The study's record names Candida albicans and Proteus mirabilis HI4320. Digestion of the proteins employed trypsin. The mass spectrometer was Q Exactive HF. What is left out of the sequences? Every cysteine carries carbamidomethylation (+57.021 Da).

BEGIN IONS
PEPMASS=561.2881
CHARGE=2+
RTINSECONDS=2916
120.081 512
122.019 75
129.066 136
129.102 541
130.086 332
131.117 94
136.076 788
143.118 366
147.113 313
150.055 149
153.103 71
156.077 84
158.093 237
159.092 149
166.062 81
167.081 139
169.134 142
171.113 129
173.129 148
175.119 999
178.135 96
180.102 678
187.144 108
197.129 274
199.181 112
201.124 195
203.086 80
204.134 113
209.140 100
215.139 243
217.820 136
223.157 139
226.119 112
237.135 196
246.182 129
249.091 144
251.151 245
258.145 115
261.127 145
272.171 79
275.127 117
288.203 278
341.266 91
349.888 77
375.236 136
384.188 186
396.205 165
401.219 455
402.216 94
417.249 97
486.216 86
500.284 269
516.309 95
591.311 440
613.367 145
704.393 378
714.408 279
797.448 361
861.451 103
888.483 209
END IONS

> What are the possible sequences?
  LM[+15.9949]M[+15.9949]TLVPER [confident]

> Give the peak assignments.
175.12 = y1; 401.22 = y3; 500.28 = y4; 613.37 = y5; 714.41 = y6; 861.45 = y7; 261.13 = b2; 158.09 = y1-NH3; 384.19 = y3-NH3; 797.45 = y7-CH4SO; 197.13 = b2-CH4SO

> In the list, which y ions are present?
y1, y3, y4, y5, y6 and y7.

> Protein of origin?
DNA-directed RNA polymerase subunit beta (rpoB, B4EYU9, Proteus mirabilis), residues 237 to 245.

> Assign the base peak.
The ion observed at m/z 175.119 is y1. It represents the last residue (R), charge 1+.